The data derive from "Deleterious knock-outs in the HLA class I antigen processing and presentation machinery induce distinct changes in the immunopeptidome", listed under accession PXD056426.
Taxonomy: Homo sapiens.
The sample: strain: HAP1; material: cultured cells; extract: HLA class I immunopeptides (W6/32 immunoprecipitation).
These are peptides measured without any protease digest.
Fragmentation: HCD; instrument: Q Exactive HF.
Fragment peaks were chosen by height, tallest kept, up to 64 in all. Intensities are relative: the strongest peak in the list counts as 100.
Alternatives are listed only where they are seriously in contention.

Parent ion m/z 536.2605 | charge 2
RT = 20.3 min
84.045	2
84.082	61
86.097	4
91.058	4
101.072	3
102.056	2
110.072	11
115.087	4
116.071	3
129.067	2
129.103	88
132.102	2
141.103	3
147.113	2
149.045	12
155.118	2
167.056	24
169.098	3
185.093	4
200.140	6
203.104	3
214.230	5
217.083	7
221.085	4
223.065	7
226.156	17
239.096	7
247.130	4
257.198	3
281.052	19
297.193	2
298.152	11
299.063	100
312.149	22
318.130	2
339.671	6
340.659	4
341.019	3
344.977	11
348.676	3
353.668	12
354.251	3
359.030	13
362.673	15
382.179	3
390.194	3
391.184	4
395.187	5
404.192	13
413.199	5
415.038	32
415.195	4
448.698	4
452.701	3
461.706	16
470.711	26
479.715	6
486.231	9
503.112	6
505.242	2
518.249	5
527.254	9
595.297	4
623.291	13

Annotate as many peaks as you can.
{"132.102": "y1", "247.130": "y2", "415.195": "b3", "486.231": "b4", "623.291": "b5", "312.149": "b5^2", "362.673": "b6^2", "413.199": "b7^2", "470.711": "b8^2", "353.668": "b6-H2O^2", "404.192": "b7-H2O^2", "461.706": "b8-H2O^2", "595.297": "a5", "527.254": "p-H2O^2", "318.130": "int(TTD)", "84.045": "E-H2O immonium", "86.097": "L/I immonium", "102.056": "E immonium", "110.072": "H immonium"}

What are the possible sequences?
REEAHTTDL, probability 99%

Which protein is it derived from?
Cortactin-binding protein 2 (CTTNBP2, Q8WZ74), residues 247 to 255.

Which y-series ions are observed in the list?
y1 and y2.

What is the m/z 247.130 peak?
The peak at m/z 247.130 belongs to y2, i.e. the last 2 residues (DL), charge 1+.

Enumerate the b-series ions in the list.
b3, b4, b5, b6, b7 and b8.